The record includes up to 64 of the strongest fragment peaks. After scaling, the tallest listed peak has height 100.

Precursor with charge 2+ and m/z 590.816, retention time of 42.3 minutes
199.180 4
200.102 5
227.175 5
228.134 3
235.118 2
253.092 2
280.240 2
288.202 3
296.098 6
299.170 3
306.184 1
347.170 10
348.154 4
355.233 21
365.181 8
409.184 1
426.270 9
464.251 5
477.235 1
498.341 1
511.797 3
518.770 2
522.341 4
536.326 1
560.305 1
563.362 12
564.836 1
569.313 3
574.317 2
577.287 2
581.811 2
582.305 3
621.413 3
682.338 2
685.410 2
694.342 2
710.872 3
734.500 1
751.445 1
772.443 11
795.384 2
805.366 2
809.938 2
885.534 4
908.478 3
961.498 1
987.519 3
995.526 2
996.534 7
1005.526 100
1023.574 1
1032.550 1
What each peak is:
- y(6), 772.443
- b(2), 296.098
- y(7), 885.534
- y(8)++, 511.797
- y(2), 288.202
- parent-NH3++, 582.305
- y(5), 685.410
- parent-H2O++, 581.811
- b(3), 409.184
Likeliest peptide: (carb)-DHISHFILR, probability 90%
Formula: C53H81N17O14 | Backbone bonds with an ion: 5 of 8 | Protein match: DNA primase large subunit (PRIM2, P49643) | Precursor neutral mass: 1179.617 Da

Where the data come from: The specimen is from Homo sapiens. Experimental condition: strain: BT-474; material: cultured breast cancer cells; extract: full proteome, hydrophilic strong anion exchange fractionation; fraction: 7. The peptides result from digestion with trypsin. Fragmentation mode: HCD.